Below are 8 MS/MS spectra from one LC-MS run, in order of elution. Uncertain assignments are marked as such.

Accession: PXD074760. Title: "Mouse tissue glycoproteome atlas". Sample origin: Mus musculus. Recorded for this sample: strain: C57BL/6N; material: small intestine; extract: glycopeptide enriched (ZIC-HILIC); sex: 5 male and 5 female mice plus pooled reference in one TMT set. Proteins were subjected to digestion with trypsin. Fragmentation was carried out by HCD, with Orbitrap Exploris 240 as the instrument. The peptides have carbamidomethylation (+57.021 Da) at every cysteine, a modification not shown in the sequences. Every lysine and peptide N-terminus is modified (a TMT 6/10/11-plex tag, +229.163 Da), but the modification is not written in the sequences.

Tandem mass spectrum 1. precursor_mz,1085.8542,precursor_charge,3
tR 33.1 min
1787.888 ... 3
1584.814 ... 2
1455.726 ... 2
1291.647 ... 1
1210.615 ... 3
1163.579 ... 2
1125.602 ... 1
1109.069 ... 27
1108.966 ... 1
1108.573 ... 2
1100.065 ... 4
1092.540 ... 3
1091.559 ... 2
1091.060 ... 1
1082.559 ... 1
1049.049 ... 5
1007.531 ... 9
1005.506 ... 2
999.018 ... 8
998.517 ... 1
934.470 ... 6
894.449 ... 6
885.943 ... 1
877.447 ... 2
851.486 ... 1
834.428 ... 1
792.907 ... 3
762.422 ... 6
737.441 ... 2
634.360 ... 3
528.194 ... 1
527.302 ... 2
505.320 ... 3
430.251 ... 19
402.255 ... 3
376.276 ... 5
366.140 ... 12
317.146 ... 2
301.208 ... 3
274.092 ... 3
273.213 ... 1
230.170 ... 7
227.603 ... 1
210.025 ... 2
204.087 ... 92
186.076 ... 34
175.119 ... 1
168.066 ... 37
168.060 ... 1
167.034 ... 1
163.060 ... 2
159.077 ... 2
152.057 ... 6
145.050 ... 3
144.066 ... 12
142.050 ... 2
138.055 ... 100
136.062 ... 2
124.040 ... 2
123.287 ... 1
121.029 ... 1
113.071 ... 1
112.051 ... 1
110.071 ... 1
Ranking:
1. AEPPLNASAGDQEEK, glycosylated (about 1241 Da of glycan, composition uncertain) (confidence 0.90)
Peak annotations: HexNAc fragment oxonium at 138.055; HexNAc oxonium at 204.087; HexNAc-2H2O oxonium at 168.066; HexNAc-H2O oxonium at 186.076; Y1++ at 1109.069; b2 at 430.251; HexNAc fragment oxonium at 144.066; HexHexNAc oxonium at 366.140; Y0++ at 1007.531; tag ion at 230.170; y4 at 762.422; y6 at 934.470; y1 at 376.276; y2 at 505.320; a2 at 402.255; y3 at 634.360; b1 at 301.208; y8 at 1092.540; Y2++ at 1210.615; y13++ at 792.907; b3 at 527.302; AS internal at 159.077; y13 at 1584.814; b5 at 737.441; y9 at 1163.579; y7 at 1005.506; y5 at 877.447; a1 at 273.213; Hex2HexNAc oxonium at 528.194; Y3++ at 1291.647; b6 at 851.486

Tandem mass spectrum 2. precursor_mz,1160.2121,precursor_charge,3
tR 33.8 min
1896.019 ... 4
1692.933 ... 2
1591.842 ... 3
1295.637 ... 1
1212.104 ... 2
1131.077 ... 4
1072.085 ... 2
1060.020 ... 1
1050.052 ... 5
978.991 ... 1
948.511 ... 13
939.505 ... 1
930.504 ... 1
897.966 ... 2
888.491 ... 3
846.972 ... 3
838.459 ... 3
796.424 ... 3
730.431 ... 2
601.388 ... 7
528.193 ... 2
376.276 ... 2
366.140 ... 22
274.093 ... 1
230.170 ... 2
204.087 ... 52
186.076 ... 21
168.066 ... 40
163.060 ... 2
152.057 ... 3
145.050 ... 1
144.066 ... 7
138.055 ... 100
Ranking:
1. FANNTSVEPQK carrying about 1785 Da of N-glycan of unsettled composition, taking the precursor as the M+1 isotope peak (confidence 0.90)
Peak annotations: HexNAc fragment oxonium at 138.055; HexNAc oxonium at 204.087; HexNAc-2H2O oxonium at 168.066; HexHexNAc oxonium at 366.140; HexNAc-H2O oxonium at 186.076; Y1++ at 948.511; y3 at 601.388; HexNAc fragment oxonium at 144.066; Y2++ at 1050.052; Y1 at 1896.019; Y3++ at 1131.077; Y0++ at 846.972; Y4++ at 1212.104; Hex2HexNAc oxonium at 528.193; tag ion at 230.170; y1 at 376.276; y4 at 730.431; Y0 at 1692.933

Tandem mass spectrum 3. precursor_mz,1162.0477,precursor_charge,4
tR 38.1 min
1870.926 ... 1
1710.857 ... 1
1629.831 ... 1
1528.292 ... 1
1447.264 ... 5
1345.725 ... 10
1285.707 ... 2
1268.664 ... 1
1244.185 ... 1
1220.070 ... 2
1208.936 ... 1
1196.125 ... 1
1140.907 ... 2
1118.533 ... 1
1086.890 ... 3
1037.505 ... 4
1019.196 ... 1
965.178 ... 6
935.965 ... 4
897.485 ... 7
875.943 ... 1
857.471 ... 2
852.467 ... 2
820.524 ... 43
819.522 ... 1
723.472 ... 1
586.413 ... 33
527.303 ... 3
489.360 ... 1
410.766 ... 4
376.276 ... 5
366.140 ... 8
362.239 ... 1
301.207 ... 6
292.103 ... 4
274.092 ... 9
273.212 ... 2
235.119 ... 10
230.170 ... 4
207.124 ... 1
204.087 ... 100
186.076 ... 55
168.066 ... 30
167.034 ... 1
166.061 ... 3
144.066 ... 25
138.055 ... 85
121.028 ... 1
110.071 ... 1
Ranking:
1. APEPVEIREN[Glycan:HexNAc6Hex4NeuAc1]STDPHPIK (confidence 0.90)
Precursor error: +5.4 ppm
Backbone bonds with an ion: 8 of 17
Protein's organism: Mus musculus
Peak annotations: HexNAc oxonium at 204.087; HexNAc fragment oxonium at 138.055; HexNAc-H2O oxonium at 186.076; y5 at 820.524; y3 at 586.413; HexNAc-2H2O oxonium at 168.066; HexNAc fragment oxonium at 144.066; Y1++ at 1345.725; PH internal at 235.119; NeuAc-H2O oxonium at 274.092; HexHexNAc oxonium at 366.140; Y1+++ at 897.485; Y2+++ at 965.178; b1 at 301.207; y1 at 376.276; Y2++ at 1447.264; y5++ at 410.766; tag ion at 230.170; NeuAc oxonium at 292.103; b3 at 527.303; b6 at 852.467; a1 at 273.212; Y3+++ at 1019.196; PH-CO internal at 207.124; H immonium at 110.071; Y3++ at 1528.292; y2 at 489.360; y4++ at 362.239; Y0++ at 1244.185; y4 at 723.472

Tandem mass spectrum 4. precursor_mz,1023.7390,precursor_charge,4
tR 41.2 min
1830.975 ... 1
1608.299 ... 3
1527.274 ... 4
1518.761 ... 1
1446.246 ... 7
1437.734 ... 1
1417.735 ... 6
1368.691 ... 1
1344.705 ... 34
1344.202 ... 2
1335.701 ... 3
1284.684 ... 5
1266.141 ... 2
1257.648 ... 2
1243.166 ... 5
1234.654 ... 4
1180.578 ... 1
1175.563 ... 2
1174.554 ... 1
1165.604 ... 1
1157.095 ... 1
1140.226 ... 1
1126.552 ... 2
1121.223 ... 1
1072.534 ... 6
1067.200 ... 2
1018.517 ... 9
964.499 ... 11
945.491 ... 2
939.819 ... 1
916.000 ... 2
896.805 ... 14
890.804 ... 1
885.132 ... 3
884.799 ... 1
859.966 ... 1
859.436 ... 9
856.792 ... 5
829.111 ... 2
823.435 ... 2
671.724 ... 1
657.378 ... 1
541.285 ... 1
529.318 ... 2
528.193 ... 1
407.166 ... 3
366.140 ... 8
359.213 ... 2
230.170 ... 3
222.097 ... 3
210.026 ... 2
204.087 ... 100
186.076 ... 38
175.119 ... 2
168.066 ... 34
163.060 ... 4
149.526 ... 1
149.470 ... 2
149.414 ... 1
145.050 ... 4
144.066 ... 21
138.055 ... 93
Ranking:
1. EGLQSDWEVSKIN[Glycan:HexNAc4Hex4Fuc1]GTHAR (confidence 0.90)
Precursor error: +6.7 ppm
Backbone bonds with an ion: 8 of 17
Protein's organism: Mus musculus
Peak annotations: HexNAc oxonium at 204.087; HexNAc fragment oxonium at 138.055; HexNAc-H2O oxonium at 186.076; HexNAc-2H2O oxonium at 168.066; Y1++ at 1344.705; HexNAc fragment oxonium at 144.066; Y1+++ at 896.805; b6 at 859.436; Y3+++ at 1018.517; HexHexNAc oxonium at 366.140; Y2++ at 1446.246; Y4+++ at 1072.534; Y1+Fuc++ at 1417.735; Y0++ at 1243.166; Y3++ at 1527.274; tag ion at 230.170; Y4++ at 1608.299; Y0+++ at 829.111; y1 at 175.119; Y1+Fuc+++ at 945.491; Y5+++ at 1126.552; b12++ at 916.000; b1 at 359.213; b3 at 529.318; y5 at 541.285; b8 at 1174.554; Hex2HexNAc oxonium at 528.193; b4 at 657.378

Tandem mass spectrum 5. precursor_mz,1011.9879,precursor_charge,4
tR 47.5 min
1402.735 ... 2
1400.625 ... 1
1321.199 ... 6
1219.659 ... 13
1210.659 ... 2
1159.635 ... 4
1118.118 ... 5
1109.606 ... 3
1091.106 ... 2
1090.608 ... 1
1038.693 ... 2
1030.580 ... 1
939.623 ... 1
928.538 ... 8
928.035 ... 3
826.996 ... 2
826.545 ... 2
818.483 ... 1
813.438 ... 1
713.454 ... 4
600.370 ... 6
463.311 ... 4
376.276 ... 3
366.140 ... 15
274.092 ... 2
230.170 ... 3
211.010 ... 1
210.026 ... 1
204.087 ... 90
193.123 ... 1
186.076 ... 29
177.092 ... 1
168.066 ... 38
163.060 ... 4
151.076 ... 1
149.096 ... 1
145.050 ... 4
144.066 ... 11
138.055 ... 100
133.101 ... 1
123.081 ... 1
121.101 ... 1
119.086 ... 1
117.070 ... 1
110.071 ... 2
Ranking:
1. FTCNQTTDVIIIHSK, glycosylated (about 1810 Da of glycan, composition uncertain) (confidence 0.90)
Peak annotations: HexNAc fragment oxonium at 138.055; HexNAc oxonium at 204.087; HexNAc-2H2O oxonium at 168.066; HexNAc-H2O oxonium at 186.076; HexHexNAc oxonium at 366.140; Y1++ at 1219.659; HexNAc fragment oxonium at 144.066; y3 at 600.370; Y2++ at 1321.199; Y0++ at 1118.118; y4 at 713.454; y2 at 463.311; y1 at 376.276; tag ion at 230.170; H immonium at 110.071; y5 at 826.545; y7 at 1038.693; y6 at 939.623; Y1+++ at 813.438

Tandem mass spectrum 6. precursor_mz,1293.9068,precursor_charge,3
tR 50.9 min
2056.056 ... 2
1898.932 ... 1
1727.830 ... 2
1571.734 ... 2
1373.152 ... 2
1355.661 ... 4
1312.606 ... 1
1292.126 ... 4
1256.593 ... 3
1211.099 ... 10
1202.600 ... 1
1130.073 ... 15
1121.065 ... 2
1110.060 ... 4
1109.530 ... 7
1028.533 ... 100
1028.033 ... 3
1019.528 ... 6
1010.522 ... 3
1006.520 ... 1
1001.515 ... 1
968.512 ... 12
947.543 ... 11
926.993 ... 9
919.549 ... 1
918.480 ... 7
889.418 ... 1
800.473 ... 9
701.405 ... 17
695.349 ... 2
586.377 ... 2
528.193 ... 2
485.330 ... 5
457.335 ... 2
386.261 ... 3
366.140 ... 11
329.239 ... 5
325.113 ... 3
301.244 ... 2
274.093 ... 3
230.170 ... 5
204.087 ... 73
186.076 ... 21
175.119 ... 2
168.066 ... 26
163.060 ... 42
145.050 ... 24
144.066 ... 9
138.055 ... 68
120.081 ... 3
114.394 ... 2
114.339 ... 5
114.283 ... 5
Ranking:
1. VGVTDVFPNGTQFSR plus an N-glycan near 2027 Da; its composition is open (confidence 0.90)
Peak annotations: Y1++ at 1028.533; HexNAc oxonium at 204.087; HexNAc fragment oxonium at 138.055; HexNAc-2H2O oxonium at 168.066; HexNAc-H2O oxonium at 186.076; b5 at 701.405; Y2++ at 1130.073; HexHexNAc oxonium at 366.140; b7 at 947.543; Y3++ at 1211.099; b6 at 800.473; Y0++ at 926.993; HexNAc fragment oxonium at 144.066; tag ion at 230.170; b3 at 485.330; b1 at 329.239; Y4++ at 1292.126; F immonium at 120.081; b2 at 386.261; b4 at 586.377; y1 at 175.119; a1 at 301.244; a3 at 457.335; y6 at 695.349; Y5++ at 1373.152; Y1 at 2056.056; Hex2HexNAc oxonium at 528.193; y8-NH3 at 889.418; a7 at 919.549

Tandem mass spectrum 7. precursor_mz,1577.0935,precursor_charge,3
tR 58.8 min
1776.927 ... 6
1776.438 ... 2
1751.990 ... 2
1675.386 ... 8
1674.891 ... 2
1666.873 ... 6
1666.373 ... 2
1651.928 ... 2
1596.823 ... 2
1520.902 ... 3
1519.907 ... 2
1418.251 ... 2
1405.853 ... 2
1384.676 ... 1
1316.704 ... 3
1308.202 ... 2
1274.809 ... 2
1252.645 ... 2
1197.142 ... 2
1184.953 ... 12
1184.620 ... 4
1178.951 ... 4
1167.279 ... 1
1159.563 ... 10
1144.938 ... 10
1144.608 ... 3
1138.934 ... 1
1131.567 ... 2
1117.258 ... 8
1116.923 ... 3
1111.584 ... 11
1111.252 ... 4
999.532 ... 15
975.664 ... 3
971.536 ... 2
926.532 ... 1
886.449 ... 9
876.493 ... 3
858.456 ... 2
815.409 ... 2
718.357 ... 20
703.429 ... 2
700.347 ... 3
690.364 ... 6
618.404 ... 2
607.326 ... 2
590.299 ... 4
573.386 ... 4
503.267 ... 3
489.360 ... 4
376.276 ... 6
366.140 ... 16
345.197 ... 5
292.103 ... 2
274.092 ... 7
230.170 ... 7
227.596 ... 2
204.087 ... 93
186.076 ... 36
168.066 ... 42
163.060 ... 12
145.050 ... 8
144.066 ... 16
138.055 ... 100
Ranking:
1. DGTSQPAICPQNVTMNMEGLKELK, glycosylated (about 1379 Da of glycan, composition uncertain), taking the precursor as the M+2 isotope peak (confidence 0.90)
Peak annotations: HexNAc fragment oxonium at 138.055; HexNAc oxonium at 204.087; HexNAc-2H2O oxonium at 168.066; HexNAc-H2O oxonium at 186.076; b5 at 718.357; HexNAc fragment oxonium at 144.066; HexHexNAc oxonium at 366.140; b8 at 999.532; Y1+++ isotope at 1184.953; b9 at 1159.563; b7 at 886.449; Y0++ isotope at 1675.386; Y0+++ isotope at 1117.258; tag ion at 230.170; a5 at 690.364; Y1++ isotope at 1776.927; y1 at 376.276; b1 at 345.197; y6++ at 573.386; Y1+++ at 1184.620; b4 at 590.299; y2 at 489.360; y11++ at 876.493; y4 at 975.664; b3 at 503.267; b5-H2O at 700.347; y9 isotope at 1520.902; Y0+++ at 1116.923; y7 at 1274.809; y11 at 1751.990; Y0++ at 1674.891; y3 at 618.404; y9 at 1519.907; a8 at 971.536; a9 at 1131.567; y8++ at 703.429; b6 at 815.409; Y1++ at 1776.438; a7 at 858.456; y8 at 1405.853; b11 at 1384.676

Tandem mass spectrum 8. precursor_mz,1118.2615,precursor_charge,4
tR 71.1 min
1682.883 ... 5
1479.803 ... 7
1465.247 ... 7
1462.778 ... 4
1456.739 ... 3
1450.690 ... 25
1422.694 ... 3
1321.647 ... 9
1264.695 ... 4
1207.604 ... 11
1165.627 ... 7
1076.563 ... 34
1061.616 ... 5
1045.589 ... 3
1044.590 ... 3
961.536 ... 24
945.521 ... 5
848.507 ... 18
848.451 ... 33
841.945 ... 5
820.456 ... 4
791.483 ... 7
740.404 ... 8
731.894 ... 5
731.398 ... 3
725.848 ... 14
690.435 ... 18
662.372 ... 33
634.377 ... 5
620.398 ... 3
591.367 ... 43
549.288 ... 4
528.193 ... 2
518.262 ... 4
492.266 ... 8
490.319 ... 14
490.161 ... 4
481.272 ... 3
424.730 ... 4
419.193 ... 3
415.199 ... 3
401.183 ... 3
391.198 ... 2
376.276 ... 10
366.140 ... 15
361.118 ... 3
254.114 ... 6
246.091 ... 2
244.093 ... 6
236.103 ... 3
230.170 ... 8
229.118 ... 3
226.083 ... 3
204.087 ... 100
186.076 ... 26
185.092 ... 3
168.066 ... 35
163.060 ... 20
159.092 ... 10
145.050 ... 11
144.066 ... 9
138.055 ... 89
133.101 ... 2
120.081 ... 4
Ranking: unassigned